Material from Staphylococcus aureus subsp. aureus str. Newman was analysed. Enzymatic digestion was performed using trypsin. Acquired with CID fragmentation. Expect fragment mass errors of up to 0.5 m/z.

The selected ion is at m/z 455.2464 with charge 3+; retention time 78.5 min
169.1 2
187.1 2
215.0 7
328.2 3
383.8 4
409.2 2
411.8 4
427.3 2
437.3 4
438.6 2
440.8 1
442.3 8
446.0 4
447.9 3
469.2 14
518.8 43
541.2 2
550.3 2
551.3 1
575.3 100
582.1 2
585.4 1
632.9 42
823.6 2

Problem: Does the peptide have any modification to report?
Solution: Yes, it bears a heavy SILAC label on R6 and a heavy SILAC label on R11.

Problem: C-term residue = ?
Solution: Arginine, R.

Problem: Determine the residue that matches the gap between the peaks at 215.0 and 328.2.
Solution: Taking the difference yields 113.2, in agreement with leucine or isoleucine (L/I), residue mass 113.1.

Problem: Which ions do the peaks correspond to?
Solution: 215.0: b2, 328.2: b3, 411.8: y6^2+, 427.3: b4, 442.3: y3, 469.2: y7^2+, 518.8: y8^2+, 541.2: y4, 575.3: y9^2+, 632.9: y10^2+

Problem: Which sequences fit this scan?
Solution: VDIVDR(+10)DVWAR(+10) - 0.99

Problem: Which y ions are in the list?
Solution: y3, y4, y6, y7, y8, y9 and y10.

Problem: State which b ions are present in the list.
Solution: b2, b3 and b4.

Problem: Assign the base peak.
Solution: What appears at m/z 575.3 is y9^2+, namely the last 9 residues (IVDRDVWAR), charge 2+.

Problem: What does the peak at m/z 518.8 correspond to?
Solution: m/z 518.8 is assigned as y8^2+, that is, the last 8 residues (VDRDVWAR), charge 2+.